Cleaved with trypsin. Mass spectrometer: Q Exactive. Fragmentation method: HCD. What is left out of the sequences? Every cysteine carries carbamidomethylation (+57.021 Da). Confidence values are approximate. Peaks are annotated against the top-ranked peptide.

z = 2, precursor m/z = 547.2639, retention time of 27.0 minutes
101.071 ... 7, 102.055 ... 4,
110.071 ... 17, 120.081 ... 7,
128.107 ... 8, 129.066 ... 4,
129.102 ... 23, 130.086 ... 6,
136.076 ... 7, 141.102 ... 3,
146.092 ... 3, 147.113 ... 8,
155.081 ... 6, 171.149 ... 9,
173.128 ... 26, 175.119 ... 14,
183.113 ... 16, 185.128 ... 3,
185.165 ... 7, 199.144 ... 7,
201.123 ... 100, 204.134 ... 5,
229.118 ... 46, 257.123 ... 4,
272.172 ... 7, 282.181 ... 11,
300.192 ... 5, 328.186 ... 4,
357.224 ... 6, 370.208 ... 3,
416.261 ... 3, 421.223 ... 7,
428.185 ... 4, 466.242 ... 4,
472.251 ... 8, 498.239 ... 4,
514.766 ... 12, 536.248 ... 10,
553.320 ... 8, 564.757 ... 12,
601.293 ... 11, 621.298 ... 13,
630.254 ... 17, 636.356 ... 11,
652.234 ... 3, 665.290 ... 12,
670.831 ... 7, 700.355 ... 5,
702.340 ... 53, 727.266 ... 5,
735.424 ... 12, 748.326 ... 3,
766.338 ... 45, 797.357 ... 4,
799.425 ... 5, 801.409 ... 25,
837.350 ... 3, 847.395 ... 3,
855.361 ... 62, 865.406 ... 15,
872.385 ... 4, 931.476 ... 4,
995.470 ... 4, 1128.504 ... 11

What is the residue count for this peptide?
Residues: 9.

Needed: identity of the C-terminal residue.
R = arginine.

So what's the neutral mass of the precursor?
The neutral mass is 1092.513 Da, from (m/z − 1.00728) × 2.

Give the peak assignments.
175.119 → y1
421.223 → y3
536.248 → y4
665.290 → y5
766.338 → y6
865.406 → y7
229.118 → b2
328.186 → b3
357.224 → y3-CH4SO
472.251 → y4-CH4SO
601.293 → y5-CH4SO
702.340 → y6-CH4SO
748.326 → y6-H2O
801.409 → y7-CH4SO
847.395 → y7-H2O
201.123 → a2
300.192 → a3
102.055 → Imm-E

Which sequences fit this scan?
{"N[+0.9840]LVTEDVM[+15.9949]R": 0.98}

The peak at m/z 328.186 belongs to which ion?
The peak at m/z 328.186 is b3: the first 3 residues (NLV), charge 1+.

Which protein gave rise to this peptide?
Glucose-6-phosphate isomerase (GPI, P06744), residues 58 to 66.

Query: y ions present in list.
y1, y3, y4, y5, y6 and y7.